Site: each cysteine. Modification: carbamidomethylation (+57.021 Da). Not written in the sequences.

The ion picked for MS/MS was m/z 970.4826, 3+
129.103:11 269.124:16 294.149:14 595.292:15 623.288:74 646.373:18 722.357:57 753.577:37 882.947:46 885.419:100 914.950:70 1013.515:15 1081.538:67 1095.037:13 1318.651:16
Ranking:
* NNASHVVYPVPGNLEEEEWVRPVM[+15.9949]K	90%
Modified residues: oxidation on M24; Elemental formula: C129H197N35O40S; Monoisotopic mass: 2908.4178 Da; Mass error: +2.8 ppm; Matched intensity: 89%; Bonds covered: 7 of 24
Ions assigned: 885.42 b8; 623.29 b6; 914.95 y15++; 1081.54 b10; 722.36 b7; 882.95 y15-CH4SO++; 646.37 y5; 1318.65 y10; 269.12 int. PGN; 595.29 a6; 294.15 y2; 129.10 y1-H2O

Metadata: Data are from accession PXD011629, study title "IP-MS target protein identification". Digestion: trypsin. Fragment ions were generated by HCD.